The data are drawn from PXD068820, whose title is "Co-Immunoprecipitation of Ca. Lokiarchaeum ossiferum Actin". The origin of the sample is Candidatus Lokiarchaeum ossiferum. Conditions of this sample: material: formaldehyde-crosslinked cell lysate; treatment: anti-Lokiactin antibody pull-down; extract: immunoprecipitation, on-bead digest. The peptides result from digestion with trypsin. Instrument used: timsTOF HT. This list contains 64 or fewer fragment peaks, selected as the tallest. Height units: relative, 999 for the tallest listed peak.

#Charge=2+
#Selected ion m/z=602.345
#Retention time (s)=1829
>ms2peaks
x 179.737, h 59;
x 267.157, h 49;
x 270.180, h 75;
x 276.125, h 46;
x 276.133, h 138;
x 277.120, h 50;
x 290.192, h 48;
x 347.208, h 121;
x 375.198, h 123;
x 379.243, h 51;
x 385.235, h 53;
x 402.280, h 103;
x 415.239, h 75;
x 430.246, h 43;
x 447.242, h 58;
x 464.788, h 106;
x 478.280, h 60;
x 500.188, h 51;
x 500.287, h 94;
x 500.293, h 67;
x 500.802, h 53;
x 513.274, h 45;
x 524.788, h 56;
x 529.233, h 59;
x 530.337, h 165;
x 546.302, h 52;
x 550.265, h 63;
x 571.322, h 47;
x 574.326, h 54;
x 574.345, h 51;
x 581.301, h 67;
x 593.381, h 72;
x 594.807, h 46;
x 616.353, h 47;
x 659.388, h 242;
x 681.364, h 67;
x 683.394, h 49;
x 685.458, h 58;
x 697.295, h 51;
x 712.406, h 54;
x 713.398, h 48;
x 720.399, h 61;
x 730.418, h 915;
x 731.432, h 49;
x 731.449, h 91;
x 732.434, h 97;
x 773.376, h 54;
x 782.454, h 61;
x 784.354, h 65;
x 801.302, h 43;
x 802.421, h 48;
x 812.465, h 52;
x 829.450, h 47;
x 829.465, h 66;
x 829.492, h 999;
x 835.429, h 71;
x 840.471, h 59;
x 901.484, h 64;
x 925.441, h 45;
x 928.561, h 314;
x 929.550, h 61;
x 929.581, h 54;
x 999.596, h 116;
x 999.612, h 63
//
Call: GFAVVAEQVRK 0.99
Modifications: none; Formula: C54H90N16O15; Matched intensity: 59%; Bonds covered: 8 of 10; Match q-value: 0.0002; Order taken from the database: G1-F2, R10-K11
Explained peaks: 270.180 (internal-AVV) | 276.133 (b3) | 347.208 (a4) | 375.198 (b4) | 402.280 (y3) | 464.788 (y8++) | 500.293 (y9++) | 530.337 (y4) | 659.388 (y5) | 712.406 (y6-H2O) | 713.398 (y6-NH3) | 730.418 (y6) | 802.421 (b8) | 812.465 (y7-NH3) | 829.492 (y7) | 901.484 (b9) | 928.561 (y8) | 999.596 (y9)